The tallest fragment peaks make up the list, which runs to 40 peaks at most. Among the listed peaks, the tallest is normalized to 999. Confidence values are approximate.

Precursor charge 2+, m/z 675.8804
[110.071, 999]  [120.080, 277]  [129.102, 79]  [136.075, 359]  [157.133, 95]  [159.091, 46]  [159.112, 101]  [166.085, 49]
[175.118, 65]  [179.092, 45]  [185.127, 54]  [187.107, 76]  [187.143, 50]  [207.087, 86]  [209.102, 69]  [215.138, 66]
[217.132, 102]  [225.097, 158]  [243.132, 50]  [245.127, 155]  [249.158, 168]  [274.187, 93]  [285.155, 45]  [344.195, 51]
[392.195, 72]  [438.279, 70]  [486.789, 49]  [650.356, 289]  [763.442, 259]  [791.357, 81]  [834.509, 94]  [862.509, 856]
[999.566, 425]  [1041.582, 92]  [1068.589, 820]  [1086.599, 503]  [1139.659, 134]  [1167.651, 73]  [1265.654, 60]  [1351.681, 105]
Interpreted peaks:
y1 +F 166.085
b4 438.279
b6 +PD 650.356
b7 +I 763.442
b8 +V 862.509
b9 +H 999.566
b10 +S 1086.599
b10-H2O 1068.589
b11-H2O 1167.651
a8 834.509
int SV-CO 159.112
int SV 187.107
int HS-H2O 207.087
int HS 225.097
immonium H 110.071
immonium F 120.080
First choice: APIRPDIVHSVF, 99%
Modifications: none; Monoisotopic mass: 1349.7456 Da; Mass error: +0.5 ppm; Share of listed intensity explained: 70%; Source protein: L2 (DASC09_023710, A0AAV5QK44); Position in protein: 29-40; Observed mass: 1349.746 Da; Termini: one end was not made by the enzyme; Stretches of unproven order: A1-R4, P5-D6

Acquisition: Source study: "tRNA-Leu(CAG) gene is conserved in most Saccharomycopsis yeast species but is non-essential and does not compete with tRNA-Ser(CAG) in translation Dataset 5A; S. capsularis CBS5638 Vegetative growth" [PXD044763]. Species sampled: Saccharomycopsis capsularis. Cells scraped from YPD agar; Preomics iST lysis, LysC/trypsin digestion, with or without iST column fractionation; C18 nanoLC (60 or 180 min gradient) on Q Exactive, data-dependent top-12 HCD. Conditions of this sample: strain: CBS5638; material: cells; time: 3 days (vegetative growth); medium: YPD agar. Protease used: trypsin. Instrument | Q Exactive. Processing: isotope clusters collapsed and converted to charge 1; other peaks left as measured.